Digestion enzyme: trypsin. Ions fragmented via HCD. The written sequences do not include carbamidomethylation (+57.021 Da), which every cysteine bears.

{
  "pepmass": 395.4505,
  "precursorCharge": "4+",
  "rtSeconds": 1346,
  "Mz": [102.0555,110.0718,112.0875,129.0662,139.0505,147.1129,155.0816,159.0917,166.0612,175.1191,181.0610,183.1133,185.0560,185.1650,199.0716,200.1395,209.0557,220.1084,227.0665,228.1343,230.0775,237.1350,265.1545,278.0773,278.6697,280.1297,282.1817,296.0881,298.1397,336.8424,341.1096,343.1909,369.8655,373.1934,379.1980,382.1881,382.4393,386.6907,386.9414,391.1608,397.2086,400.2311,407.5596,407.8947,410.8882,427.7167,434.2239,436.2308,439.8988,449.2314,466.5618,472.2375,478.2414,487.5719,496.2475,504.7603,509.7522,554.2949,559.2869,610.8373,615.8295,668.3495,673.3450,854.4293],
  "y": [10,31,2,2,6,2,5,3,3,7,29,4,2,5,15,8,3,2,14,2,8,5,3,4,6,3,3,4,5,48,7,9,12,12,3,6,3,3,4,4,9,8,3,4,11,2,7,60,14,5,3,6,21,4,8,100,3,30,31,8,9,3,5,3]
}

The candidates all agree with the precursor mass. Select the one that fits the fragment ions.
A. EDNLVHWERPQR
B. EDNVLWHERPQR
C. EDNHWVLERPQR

A: EDNLVHWERPQR. Looking at matched b and y ions, we get 11 for A, 8 for B and 7 for C.

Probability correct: 0.99
Fragment matches: y1+ at 175.1191; y3+ at 400.2311; y4++ at 278.6697; y5++ at 343.1909; y6++ at 436.2308; y7++ at 504.7603; y7+++ at 336.8424; y8++ at 554.2949; y8+++ at 369.8655; y9++ at 610.8373; y9+++ at 407.5596; y5-NH3+ at 668.3495; y6-NH3+ at 854.4293; y6-NH3++ at 427.7167; y7-NH3++ at 496.2475; b2-H2O+ at 227.0665; b3-H2O+ at 341.1096; a1+ at 102.0555; int NL-CO at 200.1395; int NL at 228.1343; int DN at 230.0775; int VH at 237.1350; immonium H at 110.0718; immonium R-NH3 at 112.0875; immonium W at 159.0917; y9+++ M+1 at 407.8947